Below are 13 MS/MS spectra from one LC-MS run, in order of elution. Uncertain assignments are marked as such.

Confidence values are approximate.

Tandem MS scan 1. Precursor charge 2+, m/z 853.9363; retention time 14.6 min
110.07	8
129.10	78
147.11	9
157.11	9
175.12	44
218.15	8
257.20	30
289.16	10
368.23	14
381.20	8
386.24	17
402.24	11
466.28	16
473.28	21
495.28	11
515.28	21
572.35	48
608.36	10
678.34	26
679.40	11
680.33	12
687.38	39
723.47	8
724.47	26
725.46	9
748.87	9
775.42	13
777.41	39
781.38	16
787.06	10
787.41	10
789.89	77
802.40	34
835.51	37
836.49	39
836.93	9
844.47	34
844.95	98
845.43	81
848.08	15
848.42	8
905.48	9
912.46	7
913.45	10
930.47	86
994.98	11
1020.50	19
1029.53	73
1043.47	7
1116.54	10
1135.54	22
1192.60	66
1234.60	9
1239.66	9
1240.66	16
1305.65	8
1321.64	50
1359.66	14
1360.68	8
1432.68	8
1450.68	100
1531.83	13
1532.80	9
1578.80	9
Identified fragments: [(175.12, "y1"), (289.16, "y2"), (402.24, "y3"), (473.28, "y4"), (572.35, "y5"), (687.38, "y6"), (802.40, "y7"), (930.47, "y8"), (1029.53, "y9"), (1192.60, "y10"), (1321.64, "y11"), (1450.68, "y12"), (789.89, "y13²⁺"), (257.20, "b2"), (386.24, "b3"), (515.28, "b4"), (678.34, "b5"), (777.41, "b6"), (905.48, "b7"), (1020.50, "b8"), (1135.54, "b9"), (1234.60, "b10"), (157.11, "y1-H2O"), (912.46, "y8-H2O"), (1432.68, "y12-H2O"), (781.38, "y13-NH3²⁺"), (368.23, "b3-H2O")]
Match: KKEEYVQDDVALNR
Estimated probability: 90%
Theoretical neutral mass: 1705.8635 Da
Protein match: DNA gyrase subunit B (gyrB, B2URM5)
Observed mass: 1705.858 Da

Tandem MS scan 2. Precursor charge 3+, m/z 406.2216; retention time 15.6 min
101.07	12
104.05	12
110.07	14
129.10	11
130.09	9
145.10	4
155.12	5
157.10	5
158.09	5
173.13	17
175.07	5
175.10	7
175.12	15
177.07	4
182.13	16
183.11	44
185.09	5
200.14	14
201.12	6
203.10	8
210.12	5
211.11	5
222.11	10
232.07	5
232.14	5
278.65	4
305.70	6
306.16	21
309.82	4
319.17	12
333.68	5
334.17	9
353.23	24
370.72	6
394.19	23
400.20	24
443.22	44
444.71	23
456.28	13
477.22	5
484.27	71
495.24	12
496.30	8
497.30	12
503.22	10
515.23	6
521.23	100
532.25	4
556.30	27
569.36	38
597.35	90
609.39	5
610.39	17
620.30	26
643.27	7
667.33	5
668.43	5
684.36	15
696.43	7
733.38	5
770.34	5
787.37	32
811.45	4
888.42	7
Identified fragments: [(175.12, "y1"), (232.14, "y2"), (319.17, "y3"), (521.23, "y5"), (620.30, "y6"), (733.38, "y7"), (353.23, "b3"), (484.27, "b4"), (597.35, "b5"), (696.43, "b6"), (811.45, "b7"), (158.09, "y1-NH3"), (503.22, "y5-H2O"), (456.28, "a4"), (569.36, "a5"), (104.05, "immonium M")]
Match: RPVMLVDSSGR
Estimated probability: 99%
Theoretical neutral mass: 1215.6394 Da
Protein match: PDZ/DHR/GLGF domain protein (Amuc_0175, B2ULX5)
Observed mass: 1215.643 Da
Probable co-eluting peptide: QVTTCQLHMR, charge 3, m/z 406.20; its peaks: y2 306.16, y3 443.22, y4 556.30, y5 684.36, y6 787.37, y7 888.42

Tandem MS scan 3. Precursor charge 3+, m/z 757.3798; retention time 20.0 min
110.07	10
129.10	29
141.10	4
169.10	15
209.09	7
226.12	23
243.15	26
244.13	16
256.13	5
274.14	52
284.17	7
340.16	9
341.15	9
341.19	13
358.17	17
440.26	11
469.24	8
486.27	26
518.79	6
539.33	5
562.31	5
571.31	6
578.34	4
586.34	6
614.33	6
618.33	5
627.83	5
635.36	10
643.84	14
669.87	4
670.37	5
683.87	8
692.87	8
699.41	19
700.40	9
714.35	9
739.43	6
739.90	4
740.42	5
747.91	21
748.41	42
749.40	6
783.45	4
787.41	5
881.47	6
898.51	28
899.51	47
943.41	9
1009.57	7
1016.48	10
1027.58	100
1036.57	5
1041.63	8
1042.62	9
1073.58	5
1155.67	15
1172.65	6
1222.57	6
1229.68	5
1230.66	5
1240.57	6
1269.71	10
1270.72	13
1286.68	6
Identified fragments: [(787.41, "y6"), (1016.48, "y9"), (627.83, "b10²⁺"), (486.27, "y4-H2O"), (244.13, "y4-NH3²⁺")]
Match: RYSKDLYAEKGGDWPVTER
Estimated probability: 60%
Not ruled out: KNDLQAFANMANEHINQRR, probability 10%; anything else, probability 30%
Another sequence also explains some of the peaks.
Observed mass: 2269.118 Da
Probable co-eluting peptide: DKNKPFMLVVGHK, charge 2, m/z 756.92; its peaks: y2 284.17, y3 341.19, b3 358.17, y4 440.26, y5 539.33, y7 783.45, y9 1027.58, b9 1073.58, y10 1155.67, b10 1172.65, b11 1229.68, y11 1269.71

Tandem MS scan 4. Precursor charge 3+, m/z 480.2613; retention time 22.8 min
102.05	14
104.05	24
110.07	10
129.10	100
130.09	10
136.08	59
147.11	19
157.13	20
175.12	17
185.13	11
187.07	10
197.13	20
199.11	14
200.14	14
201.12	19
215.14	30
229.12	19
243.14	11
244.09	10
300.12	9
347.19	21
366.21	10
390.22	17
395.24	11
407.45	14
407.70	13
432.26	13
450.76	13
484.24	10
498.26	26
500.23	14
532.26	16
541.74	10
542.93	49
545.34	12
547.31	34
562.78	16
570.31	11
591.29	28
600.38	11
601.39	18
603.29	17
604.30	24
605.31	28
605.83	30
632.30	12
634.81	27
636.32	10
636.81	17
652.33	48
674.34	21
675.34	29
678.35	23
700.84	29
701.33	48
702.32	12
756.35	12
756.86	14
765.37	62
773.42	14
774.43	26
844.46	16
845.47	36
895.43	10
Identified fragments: [(147.11, "y1"), (347.19, "y3"), (547.31, "y5"), (678.35, "y6"), (484.24, "y9²⁺"), (129.10, "y1-H2O"), (130.09, "y1-NH3"), (102.05, "immonium E"), (104.05, "immonium M")]
Match: LKVMSTTMSIAEK
Estimated probability: 90%
Theoretical neutral mass: 1437.7571 Da
Protein match: Type II secretion system protein E (Amuc_1586, B2ULL9)
Observed mass: 1437.762 Da

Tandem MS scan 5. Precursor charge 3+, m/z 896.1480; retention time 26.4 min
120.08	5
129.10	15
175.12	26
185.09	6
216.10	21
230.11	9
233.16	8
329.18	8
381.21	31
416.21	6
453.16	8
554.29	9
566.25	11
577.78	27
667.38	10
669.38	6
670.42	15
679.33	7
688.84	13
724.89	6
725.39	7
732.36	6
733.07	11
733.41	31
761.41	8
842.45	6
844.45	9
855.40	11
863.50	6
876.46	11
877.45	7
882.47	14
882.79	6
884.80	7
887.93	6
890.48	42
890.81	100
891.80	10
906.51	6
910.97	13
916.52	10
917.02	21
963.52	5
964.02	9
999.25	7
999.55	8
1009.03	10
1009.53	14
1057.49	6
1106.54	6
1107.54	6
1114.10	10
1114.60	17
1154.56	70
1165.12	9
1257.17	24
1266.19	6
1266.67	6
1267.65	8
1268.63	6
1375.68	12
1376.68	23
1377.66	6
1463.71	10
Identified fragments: [(175.12, "y1"), (761.41, "y6"), (381.21, "y6²⁺"), (724.89, "y12²⁺"), (916.52, "y15²⁺"), (855.40, "b7"), (963.52, "b16²⁺"), (233.16, "a2"), (890.48, "parent-NH3³⁺"), (120.08, "immonium F"), (725.39, "y12²⁺+i"), (890.81, "parent-NH3³⁺+i"), (917.02, "y15²⁺+i"), (964.02, "b16²⁺+i")]
Match: FINDLHDRVKPSFLKDMEAVRR
Estimated probability: 60%
Not ruled out: anything else, probability 40%
Observed mass: 2685.422 Da

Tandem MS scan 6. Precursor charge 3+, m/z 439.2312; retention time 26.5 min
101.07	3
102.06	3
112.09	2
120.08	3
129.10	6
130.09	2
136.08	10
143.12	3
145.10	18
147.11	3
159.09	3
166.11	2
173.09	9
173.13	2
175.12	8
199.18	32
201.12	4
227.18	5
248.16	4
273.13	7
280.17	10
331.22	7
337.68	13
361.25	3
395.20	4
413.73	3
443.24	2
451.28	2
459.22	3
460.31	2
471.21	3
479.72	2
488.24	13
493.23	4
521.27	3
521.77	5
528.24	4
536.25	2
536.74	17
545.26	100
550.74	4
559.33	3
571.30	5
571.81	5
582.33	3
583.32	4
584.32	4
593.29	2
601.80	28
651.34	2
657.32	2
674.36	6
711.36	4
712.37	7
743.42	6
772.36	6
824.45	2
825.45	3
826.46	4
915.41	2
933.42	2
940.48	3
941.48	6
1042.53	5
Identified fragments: [(175.12, "y1"), (331.22, "y2"), (166.11, "y2²⁺"), (559.33, "y4"), (280.17, "y4²⁺"), (674.36, "y5"), (337.68, "y5²⁺"), (395.20, "y6²⁺"), (488.24, "y7²⁺"), (545.26, "y8²⁺"), (601.80, "y9²⁺"), (227.18, "b2"), (443.24, "y3-NH3"), (772.36, "y6-NH3"), (479.72, "y7-NH3²⁺"), (536.25, "y8-H2O²⁺"), (536.74, "y8-NH3²⁺"), (593.29, "y9-NH3²⁺"), (199.18, "a2"), (102.06, "immonium E"), (112.09, "immonium R-NH3"), (159.09, "immonium W")]
Match: LINWDDVERR
Estimated probability: 99%
Theoretical neutral mass: 1314.6680 Da
Protein match: Superoxide dismutase (Amuc_1592, B2ULM5)
Observed mass: 1314.672 Da

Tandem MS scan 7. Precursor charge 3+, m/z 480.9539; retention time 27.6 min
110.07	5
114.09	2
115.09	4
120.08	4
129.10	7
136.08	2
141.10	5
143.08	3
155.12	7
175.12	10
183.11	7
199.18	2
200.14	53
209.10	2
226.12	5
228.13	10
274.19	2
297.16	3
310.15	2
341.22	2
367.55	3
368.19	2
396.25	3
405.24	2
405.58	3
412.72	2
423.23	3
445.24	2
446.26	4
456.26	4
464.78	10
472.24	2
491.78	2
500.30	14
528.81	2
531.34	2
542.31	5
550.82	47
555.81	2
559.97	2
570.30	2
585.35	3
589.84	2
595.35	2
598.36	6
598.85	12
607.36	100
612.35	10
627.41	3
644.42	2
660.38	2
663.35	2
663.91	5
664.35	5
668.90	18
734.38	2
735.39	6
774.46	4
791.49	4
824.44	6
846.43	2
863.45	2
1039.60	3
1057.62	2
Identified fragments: [(175.12, "y1"), (531.34, "y4"), (644.42, "y5"), (791.49, "y6"), (396.25, "y6²⁺"), (464.78, "y7²⁺"), (500.30, "y8²⁺"), (550.82, "y9²⁺"), (367.55, "y9³⁺"), (607.36, "y10²⁺"), (405.24, "y10³⁺"), (663.91, "y11²⁺"), (228.13, "b2"), (341.22, "b3"), (774.46, "y6-NH3"), (456.26, "y7-NH3²⁺"), (491.78, "y8-NH3²⁺"), (542.31, "y9-NH3²⁺"), (598.36, "y10-H2O²⁺"), (598.85, "y10-NH3²⁺"), (200.14, "a2"), (209.10, "internal AH"), (310.15, "internal TAH"), (110.07, "immonium H"), (120.08, "immonium F"), (405.58, "y10³⁺+i")]
Match: NILTAHFLTVRR
Estimated probability: 99%
Theoretical neutral mass: 1439.8361 Da
Protein match: Glycosyl transferase group 1 (Amuc_0638, B2UPJ8)
Observed mass: 1439.840 Da

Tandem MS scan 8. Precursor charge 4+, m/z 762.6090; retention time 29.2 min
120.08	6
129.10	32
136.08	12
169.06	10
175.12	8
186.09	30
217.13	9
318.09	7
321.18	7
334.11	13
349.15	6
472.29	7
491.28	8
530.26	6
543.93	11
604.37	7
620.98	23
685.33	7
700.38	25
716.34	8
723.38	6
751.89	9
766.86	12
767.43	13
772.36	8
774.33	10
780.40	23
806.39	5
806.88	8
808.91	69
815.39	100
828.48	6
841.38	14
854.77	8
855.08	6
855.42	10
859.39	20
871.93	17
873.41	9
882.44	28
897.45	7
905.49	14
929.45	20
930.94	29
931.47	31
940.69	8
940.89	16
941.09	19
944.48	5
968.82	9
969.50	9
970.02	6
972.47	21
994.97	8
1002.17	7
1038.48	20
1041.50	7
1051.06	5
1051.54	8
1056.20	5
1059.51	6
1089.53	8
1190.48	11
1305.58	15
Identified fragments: [(175.12, "y1"), (716.34, "y12²⁺"), (766.86, "y13²⁺"), (815.39, "y14²⁺"), (543.93, "y14³⁺"), (871.93, "y15²⁺"), (929.45, "y16²⁺"), (994.97, "y17²⁺"), (1038.48, "y18²⁺"), (685.33, "b6"), (772.36, "b7"), (859.39, "b8"), (972.47, "b9"), (1059.51, "b10"), (530.26, "b10²⁺"), (1305.58, "b12"), (806.39, "y14-H2O²⁺"), (806.88, "y14-NH3²⁺"), (841.38, "b8-H2O"), (1041.50, "b10-H2O"), (944.48, "a9"), (334.11, "internal SMD"), (136.08, "immonium Y")]
Match: RGEVQDSSISMDLPTGMNPYGWHGTRR
Estimated probability: 90%
Theoretical neutral mass: 3046.4138 Da
Protein match: Methanolan biosynthesis EpsI domain-containing protein (Amuc_1469, B2UL18)
Observed mass: 3046.407 Da

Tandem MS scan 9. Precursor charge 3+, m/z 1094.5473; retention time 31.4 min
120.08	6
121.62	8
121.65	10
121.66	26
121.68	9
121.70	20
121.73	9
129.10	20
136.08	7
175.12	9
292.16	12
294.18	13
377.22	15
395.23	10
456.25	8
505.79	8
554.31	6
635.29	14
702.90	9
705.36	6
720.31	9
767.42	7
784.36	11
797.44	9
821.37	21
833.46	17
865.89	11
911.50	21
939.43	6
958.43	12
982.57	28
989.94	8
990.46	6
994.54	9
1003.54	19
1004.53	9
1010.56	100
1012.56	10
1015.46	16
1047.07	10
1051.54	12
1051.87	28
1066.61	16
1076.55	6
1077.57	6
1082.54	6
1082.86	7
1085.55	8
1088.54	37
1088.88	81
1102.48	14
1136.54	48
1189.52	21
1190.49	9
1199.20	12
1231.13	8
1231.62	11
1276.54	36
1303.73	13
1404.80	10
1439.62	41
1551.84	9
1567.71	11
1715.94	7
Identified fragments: [(175.12, "y1"), (635.29, "y5"), (821.37, "y6"), (958.43, "y7"), (1015.46, "y8"), (1102.48, "y9"), (1189.52, "y10"), (1276.54, "y11"), (1439.62, "y12"), (720.31, "y12²⁺"), (1567.71, "y13"), (784.36, "y13²⁺"), (865.89, "y14²⁺"), (939.43, "y15²⁺"), (989.94, "y16²⁺"), (1136.54, "y19²⁺"), (1051.54, "y27³⁺"), (797.44, "b7"), (911.50, "b8"), (456.25, "b8²⁺"), (1010.56, "b9"), (505.79, "b9²⁺"), (554.31, "b10²⁺"), (1303.73, "b12"), (1404.80, "b13"), (702.90, "b13²⁺"), (1551.84, "b14"), (1003.54, "b17²⁺"), (1047.07, "b18²⁺"), (1231.13, "b22²⁺"), (767.42, "b14-H2O²⁺"), (994.54, "b17-H2O²⁺"), (982.57, "a9"), (1088.54, "parent-H2O³⁺"), (1088.88, "parent-NH3³⁺"), (292.16, "internal YK"), (294.18, "internal VPP"), (395.23, "internal PPVT"), (705.36, "internal PPVTFY"), (120.08, "immonium F"), (136.08, "immonium Y"), (1051.87, "y27³⁺+i")]
Match: ELREVGINVPPVTFYKYSSSGHWNNTMR
Estimated probability: 99%
Theoretical neutral mass: 3280.6088 Da
Protein match: PA14 domain-containing protein (Amuc_1246, B2URI6)
Observed mass: 3280.620 Da

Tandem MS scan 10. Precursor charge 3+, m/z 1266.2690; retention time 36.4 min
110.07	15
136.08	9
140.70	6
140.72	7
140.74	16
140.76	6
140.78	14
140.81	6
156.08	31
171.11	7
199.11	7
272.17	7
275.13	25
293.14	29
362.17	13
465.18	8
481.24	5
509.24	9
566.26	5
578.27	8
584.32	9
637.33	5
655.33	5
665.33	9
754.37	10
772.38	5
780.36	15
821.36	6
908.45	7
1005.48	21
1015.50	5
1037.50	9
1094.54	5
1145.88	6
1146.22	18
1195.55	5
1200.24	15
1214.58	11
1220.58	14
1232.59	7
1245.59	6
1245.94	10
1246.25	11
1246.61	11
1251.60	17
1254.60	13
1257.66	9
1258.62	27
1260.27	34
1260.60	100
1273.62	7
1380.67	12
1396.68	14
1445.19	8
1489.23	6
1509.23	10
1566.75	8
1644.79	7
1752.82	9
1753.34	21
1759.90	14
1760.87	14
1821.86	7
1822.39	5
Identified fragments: [(156.08, "y1"), (293.14, "y2"), (465.18, "y4"), (578.27, "y5"), (821.36, "y7"), (1005.48, "y9"), (1015.50, "y18²⁺"), (1380.67, "y27²⁺"), (1445.19, "y28²⁺"), (1509.23, "y29²⁺"), (1566.75, "y30²⁺"), (1644.79, "y32²⁺"), (1145.88, "y33³⁺"), (1200.24, "y34³⁺"), (1232.59, "y35³⁺"), (199.11, "b2"), (362.17, "b3"), (509.24, "b4"), (566.26, "b5"), (665.33, "b6"), (780.36, "b7"), (908.45, "b8"), (1037.50, "b9"), (1396.68, "b27²⁺"), (1752.82, "b34²⁺"), (275.13, "y2-H2O"), (171.11, "a2"), (481.24, "a4"), (637.33, "a6"), (1260.27, "parent-H2O³⁺"), (1260.60, "parent-NH3³⁺"), (110.07, "immonium H"), (136.08, "immonium Y"), (1146.22, "y33³⁺+i")]
Match: TPYFGVDKEGGTGVNSSAPIRNSGVWDALNELGDHH
Estimated probability: 90%
Theoretical neutral mass: 3795.7877 Da
Protein match: DUF177 domain-containing protein (Amuc_0267, B2UMG1)
Observed mass: 3795.785 Da

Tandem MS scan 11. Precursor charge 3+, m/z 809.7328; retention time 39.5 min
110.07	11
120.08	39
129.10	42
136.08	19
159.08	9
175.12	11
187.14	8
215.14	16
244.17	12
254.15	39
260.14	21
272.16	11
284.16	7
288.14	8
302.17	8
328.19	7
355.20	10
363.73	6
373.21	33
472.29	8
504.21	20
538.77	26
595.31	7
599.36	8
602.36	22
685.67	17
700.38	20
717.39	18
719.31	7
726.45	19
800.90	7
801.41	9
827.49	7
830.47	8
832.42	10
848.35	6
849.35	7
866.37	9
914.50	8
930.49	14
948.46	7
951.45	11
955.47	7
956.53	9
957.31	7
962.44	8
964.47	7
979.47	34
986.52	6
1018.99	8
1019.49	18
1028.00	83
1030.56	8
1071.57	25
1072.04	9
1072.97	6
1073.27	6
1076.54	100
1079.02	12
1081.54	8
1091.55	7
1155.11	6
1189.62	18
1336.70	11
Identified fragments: [(602.36, "y5"), (717.39, "y6"), (832.42, "y7"), (1076.54, "y9"), (538.77, "y9²⁺"), (1189.62, "y10"), (595.31, "y10²⁺"), (1336.70, "y11"), (1028.00, "y18²⁺"), (159.08, "b2"), (272.16, "b3"), (373.21, "b4"), (129.10, "y1-H2O"), (1018.99, "y18-H2O²⁺"), (1019.49, "y18-NH3²⁺"), (254.15, "b3-H2O"), (355.20, "b4-H2O"), (244.17, "a3"), (187.14, "internal LT-CO"), (215.14, "internal LT"), (284.16, "internal SLT-H2O"), (302.17, "internal SLT"), (504.21, "internal PGSFD"), (120.08, "immonium F")]
Match: ASLTPGSFDNTFLPFDDGIREK
Estimated probability: 90%
Theoretical neutral mass: 2426.1754 Da
Protein match: Uncharacterized protein (Amuc_1731, B2UMJ3)
Observed mass: 2426.177 Da

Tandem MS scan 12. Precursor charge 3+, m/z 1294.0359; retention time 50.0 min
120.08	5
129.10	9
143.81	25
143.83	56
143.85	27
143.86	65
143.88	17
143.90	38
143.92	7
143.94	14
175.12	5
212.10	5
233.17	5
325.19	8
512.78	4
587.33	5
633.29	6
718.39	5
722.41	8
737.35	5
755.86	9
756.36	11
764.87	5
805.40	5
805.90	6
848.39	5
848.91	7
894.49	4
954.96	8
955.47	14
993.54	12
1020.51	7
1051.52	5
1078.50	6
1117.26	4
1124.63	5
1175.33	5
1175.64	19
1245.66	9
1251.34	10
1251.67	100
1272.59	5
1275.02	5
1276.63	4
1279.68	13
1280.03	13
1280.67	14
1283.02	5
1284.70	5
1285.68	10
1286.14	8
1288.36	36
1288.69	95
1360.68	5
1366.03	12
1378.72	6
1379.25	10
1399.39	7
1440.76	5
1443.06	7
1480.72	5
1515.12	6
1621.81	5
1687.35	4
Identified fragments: [(722.41, "y13²⁺"), (993.54, "y19²⁺"), (1378.72, "y26²⁺"), (1251.34, "y35³⁺"), (1275.02, "y36³⁺"), (1124.63, "b11"), (129.10, "y1-H2O"), (1288.36, "parent-NH3³⁺"), (120.08, "immonium F"), (1288.69, "parent-NH3³⁺+i")]
Match: GAVEGWVAVVRPGNILFEVGGVTESQAREALRLASNK
Estimated probability: 60%
Not ruled out: anything else, probability 40%
Observed mass: 3879.086 Da

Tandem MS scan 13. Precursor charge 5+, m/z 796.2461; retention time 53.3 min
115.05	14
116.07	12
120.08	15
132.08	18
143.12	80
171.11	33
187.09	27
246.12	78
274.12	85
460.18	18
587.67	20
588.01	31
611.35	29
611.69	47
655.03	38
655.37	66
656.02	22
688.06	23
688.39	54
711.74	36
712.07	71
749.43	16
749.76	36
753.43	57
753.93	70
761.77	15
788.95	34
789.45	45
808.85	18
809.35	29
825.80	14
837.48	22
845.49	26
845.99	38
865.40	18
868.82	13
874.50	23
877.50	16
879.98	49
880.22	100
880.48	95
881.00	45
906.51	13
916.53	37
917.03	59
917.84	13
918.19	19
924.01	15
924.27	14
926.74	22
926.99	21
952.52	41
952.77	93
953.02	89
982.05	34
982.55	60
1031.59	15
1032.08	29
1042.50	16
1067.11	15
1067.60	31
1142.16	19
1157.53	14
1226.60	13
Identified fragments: [(874.50, "y8"), (1142.16, "y21²⁺"), (761.77, "y21³⁺"), (837.48, "y23³⁺"), (917.84, "y25³⁺"), (171.11, "b2"), (1042.50, "b11"), (1226.60, "b13"), (868.82, "b25³⁺"), (982.55, "b28³⁺"), (143.12, "a2")]
Match: AVDADVRNGGSLALQQVLELAVLRDDLIASLKNTEAAK
Estimated probability: 60%
Not ruled out: anything else, probability 40%
Observed mass: 3976.194 Da

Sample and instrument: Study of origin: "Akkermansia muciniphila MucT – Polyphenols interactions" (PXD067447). In terms of species, the sample is from Akkermansia muciniphila ATCC BAA-835. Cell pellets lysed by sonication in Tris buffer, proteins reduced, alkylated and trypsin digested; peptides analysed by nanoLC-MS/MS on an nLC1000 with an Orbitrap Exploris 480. Sample details: strain: MucT (ATCC BAA-835); material: cells; medium: basal medium; treatment: vehicle control; time: 12 h. Proteins were digested with trypsin. MS2 spectra: HCD, acquired on Orbitrap Exploris 480.